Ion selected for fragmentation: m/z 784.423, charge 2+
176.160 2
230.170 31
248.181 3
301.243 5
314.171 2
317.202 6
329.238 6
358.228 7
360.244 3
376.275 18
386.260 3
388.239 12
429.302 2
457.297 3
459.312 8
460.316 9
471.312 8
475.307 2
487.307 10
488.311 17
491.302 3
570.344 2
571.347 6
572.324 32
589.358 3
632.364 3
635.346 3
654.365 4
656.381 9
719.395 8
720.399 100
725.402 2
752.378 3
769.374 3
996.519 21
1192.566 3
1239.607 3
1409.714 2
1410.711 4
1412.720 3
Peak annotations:
m/z 572.324: b4
m/z 230.170: intact tag
m/z 996.519: y7
m/z 376.275: y1
m/z 329.238: b1
m/z 301.243: a1
m/z 654.365: y3
m/z 386.260: b2
m/z 1239.607: y10
m/z 457.297: b3
m/z 491.302: y2
m/z 1192.566: b10
m/z 429.302: a3
m/z 725.402: y4
Best match: (+229.16)-VGADPSSAYDK(+229.16)
Conf.: 0.99
Modifications: a TMT 6/10/11-plex tag on the N-terminus and a TMT 6/10/11-plex tag on K11; Formula: C63[13C]8H112N14[15N]2O23; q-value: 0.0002; Species: Drosophila melanogaster

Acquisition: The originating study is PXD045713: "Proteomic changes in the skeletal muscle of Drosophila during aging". The sample under study is from Drosophila melanogaster. Sample conditions: run type: fraction series; strain: w1118; material: thorax (skeletal muscle), male; mixed conditions: age 1 week and 8 weeks; fraction: 12. Protein cleavage by trypsin. Instrument: Orbitrap Fusion; fragmentation: HCD.